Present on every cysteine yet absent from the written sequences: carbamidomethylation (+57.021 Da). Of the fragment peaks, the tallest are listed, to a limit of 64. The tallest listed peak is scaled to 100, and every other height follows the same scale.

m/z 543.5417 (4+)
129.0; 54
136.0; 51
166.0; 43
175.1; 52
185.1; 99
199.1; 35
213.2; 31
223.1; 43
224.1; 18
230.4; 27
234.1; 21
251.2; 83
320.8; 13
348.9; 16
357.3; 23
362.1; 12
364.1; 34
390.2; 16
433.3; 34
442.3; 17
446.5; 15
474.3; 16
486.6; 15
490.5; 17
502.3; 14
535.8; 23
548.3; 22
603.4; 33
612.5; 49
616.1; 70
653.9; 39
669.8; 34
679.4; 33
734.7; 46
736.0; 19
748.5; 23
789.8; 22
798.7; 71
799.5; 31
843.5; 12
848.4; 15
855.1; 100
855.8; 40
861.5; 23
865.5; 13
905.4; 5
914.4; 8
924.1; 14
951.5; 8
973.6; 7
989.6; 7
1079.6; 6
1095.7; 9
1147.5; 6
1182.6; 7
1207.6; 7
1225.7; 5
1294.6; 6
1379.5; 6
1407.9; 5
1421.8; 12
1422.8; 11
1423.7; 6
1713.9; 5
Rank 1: VILHLKEDQTEYIEERR - 0.99
Mods: none
Monoisotopic mass: 2170.1382 Da
Precursor error: -0.2 ppm
Intensity explained: 47%
Taxon: Danio rerio
Residues the ladder does not order: V1-I2, T10-E11, Y12-R16
Ions assigned:
129.0; 54 "?"
136.0; 51 "immonium Y"
166.0; 43 "?"
175.1; 52 "y1"
185.1; 99 "a2"
199.1; 35 "?"
213.2; 31 "b2"
223.1; 43 "?"
224.1; 18 "?"
230.4; 27 "?"
234.1; 21 "?"
251.2; 83 "?"
320.8; 13 "?"
348.9; 16 "?"
357.3; 23 "?"
362.1; 12 "?"
364.1; 34 "?"
390.2; 16 "?"
433.3; 34 "y6++"
442.3; 17 "y3-H2O"
446.5; 15 "?"
474.3; 16 "?"
486.6; 15 "?"
490.5; 17 "?"
502.3; 14 "?"
535.8; 23 "?"
548.3; 22 "y8++"
603.4; 33 "?"
612.5; 49 "y9++"
616.1; 70 "y14+++"
653.9; 39 "b11++ or y15+++"
669.8; 34 "y10++"
679.4; 33 "?"
734.7; 46 "y11++"
736.0; 19 "?"
748.5; 23 "?"
789.8; 22 "y12-H2O++ or y12-NH3++"
798.7; 71 "y12++"
799.5; 31 "?"
843.5; 12 "?"
848.4; 15 "y6-NH3"
855.1; 100 "y13++"
855.8; 40 "?"
861.5; 23 "?"
865.5; 13 "y6"
905.4; 5 "?"
914.4; 8 "y14-H2O++"
924.1; 14 "?"
951.5; 8 "?"
973.6; 7 "?"
989.6; 7 "?"
1079.6; 6 "?"
1095.7; 9 "y8"
1147.5; 6 "?"
1182.6; 7 "?"
1207.6; 7 "?"
1225.7; 5 "?"
1294.6; 6 "?"
1379.5; 6 "?"
1407.9; 5 "?"
1421.8; 12 "?"
1422.8; 11 "?"
1423.7; 6 "?"
1713.9; 5 "?"

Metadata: Sample source (organism): Danio rerio. The protease here was trypsin. Fragmentation: HCD; instrument: LTQ Orbitrap. Fragment m/z values are accurate only to about 0.5.